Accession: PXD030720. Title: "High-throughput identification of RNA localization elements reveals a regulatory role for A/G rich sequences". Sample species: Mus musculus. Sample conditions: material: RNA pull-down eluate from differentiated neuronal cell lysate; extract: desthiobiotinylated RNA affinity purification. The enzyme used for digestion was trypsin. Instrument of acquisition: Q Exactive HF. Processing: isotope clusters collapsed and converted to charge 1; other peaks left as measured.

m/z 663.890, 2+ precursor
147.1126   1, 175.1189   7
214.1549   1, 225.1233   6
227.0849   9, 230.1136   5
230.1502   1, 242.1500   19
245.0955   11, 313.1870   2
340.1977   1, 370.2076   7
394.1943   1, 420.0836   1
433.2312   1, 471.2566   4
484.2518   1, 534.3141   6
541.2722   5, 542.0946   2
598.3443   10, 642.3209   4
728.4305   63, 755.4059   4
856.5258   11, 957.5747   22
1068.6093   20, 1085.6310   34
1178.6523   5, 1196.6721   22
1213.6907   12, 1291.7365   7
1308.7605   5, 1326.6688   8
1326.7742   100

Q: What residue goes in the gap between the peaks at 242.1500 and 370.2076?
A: The match is glutamine (Q): gap 128.0576, residue mass 128.0586.

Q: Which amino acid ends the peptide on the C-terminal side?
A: Arginine, symbol R.

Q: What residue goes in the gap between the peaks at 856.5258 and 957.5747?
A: The spacing of 101.0489 matches threonine (T), whose residue mass is 101.0477.

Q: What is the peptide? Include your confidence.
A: IQQTKPLTLER
Estimated confidence: high
Runners-up: none found

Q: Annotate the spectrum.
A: {"y1": 175.1189, "y6": 728.4305, "y7": 856.5258, "y8": 957.5747, "y9": 1085.6310, "y10": 1213.6907, "b2": 242.1500, "b3": 370.2076, "b4": 471.2566, "y9-NH3": 1068.6093, "y9-H2O++": 534.3141, "y10-NH3": 1196.6721, "y10-H2O++": 598.3443, "b2-NH3": 225.1233, "a2": 214.1549, "parent": 1326.7742, "int QT": 230.1136, "int TK": 230.1502}

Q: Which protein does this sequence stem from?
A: Cleavage and polyadenylation specificity factor subunit 5 (Nudt21, Q9CQF3), residues 25 to 35.

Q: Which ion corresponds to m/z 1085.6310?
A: Peak at m/z 1085.6310, assigned y9: the last 9 residues (QTKPLTLER), charge 1+.

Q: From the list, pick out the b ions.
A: b2, b3 and b4.